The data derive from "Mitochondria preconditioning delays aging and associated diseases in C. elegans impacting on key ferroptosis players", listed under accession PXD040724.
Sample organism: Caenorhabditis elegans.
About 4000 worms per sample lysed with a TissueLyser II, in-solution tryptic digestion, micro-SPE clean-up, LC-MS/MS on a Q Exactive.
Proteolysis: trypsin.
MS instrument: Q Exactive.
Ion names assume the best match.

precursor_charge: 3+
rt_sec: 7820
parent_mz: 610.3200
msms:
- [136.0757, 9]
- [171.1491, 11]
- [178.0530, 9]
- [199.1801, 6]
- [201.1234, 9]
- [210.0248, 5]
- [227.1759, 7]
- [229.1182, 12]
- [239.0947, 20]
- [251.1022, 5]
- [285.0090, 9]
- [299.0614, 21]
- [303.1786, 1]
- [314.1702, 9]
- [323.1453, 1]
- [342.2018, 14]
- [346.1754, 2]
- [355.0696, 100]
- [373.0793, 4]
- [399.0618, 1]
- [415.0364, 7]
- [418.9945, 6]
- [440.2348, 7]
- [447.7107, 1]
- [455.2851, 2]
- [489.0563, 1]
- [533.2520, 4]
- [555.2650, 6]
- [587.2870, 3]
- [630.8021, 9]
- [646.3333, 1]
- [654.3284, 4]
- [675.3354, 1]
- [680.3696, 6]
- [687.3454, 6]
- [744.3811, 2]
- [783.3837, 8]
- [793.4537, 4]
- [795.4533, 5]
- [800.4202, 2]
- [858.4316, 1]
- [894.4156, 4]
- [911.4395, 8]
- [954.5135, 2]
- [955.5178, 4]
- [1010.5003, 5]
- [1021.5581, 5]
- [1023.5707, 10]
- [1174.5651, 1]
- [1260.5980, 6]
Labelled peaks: y2 303.1786 | y3 440.2348 | y4 555.2650 | y5 654.3284 | y6 783.3837 | y7 911.4395 | y8 1010.5003 | y9^2 587.2870 | y10 1260.5980 | y10^2 630.8021 | y11^2 687.3454 | y13^2 800.4202 | b2 229.1182 | b3 342.2018 | b4 455.2851 | y7-NH3 894.4156 | y7-NH3^2 447.7107 | a2 201.1234 | immonium Y 136.0757
Top candidate: IDLLISYVQEVDHQR at M+1
Estimated confidence: 90%
Modifications: none; Elemental formula: C81H130N22O26; Bonds covered: 12 of 14